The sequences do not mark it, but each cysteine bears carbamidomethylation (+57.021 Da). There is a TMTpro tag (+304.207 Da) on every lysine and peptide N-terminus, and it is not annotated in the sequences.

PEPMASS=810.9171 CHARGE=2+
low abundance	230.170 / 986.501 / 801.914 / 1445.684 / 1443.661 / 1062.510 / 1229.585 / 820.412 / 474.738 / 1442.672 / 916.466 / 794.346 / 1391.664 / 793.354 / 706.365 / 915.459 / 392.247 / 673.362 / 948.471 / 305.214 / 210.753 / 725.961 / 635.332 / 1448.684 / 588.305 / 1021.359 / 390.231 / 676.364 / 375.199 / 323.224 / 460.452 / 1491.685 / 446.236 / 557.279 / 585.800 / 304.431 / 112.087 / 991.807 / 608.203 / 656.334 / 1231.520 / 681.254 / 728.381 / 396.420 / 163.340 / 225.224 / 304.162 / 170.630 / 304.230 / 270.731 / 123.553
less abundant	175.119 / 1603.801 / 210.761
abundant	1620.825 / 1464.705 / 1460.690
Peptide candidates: {"SNEANQNIAAER": "90%"}
Molecular formula: C59[13C]7H110N20[15N]2O25
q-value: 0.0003
Protein: Tether containing UBX domain for GLUT4 isoform X1 (ASPSCR1, A0A9F2PN57)
Location: 510-521
Organism: Python bivittatus
Stretches of unproven order: N2-E3
Fragment ions: 1620.825 is precursor, 175.119 is y1, 986.501 is y9, 801.914 is precursor-H2O^2, 1062.510 is b7, 1229.585 is y11, 820.412 is b5, 706.365 is b4, 915.459 is y8, 392.247 is b1, 673.362 is y6, 948.471 is b6, 305.214 is tag ion, 635.332 is b3, 375.199 is y3, 446.236 is y4, 112.087 is imm(R-NH3), 656.334 is y6-NH3, 304.162 is y2

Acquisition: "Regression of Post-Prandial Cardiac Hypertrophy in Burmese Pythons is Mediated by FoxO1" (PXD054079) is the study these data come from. Taxon: Python bivittatus. The sample: material: heart ventricle tissue; mixed: pooled feeding timepoints (TMT multiplex). The sample was digested using trypsin. Acquisition instrument: Q Exactive HF-X. Fragment m/z values are singly charged equivalents where a charge could be assigned, and as recorded otherwise.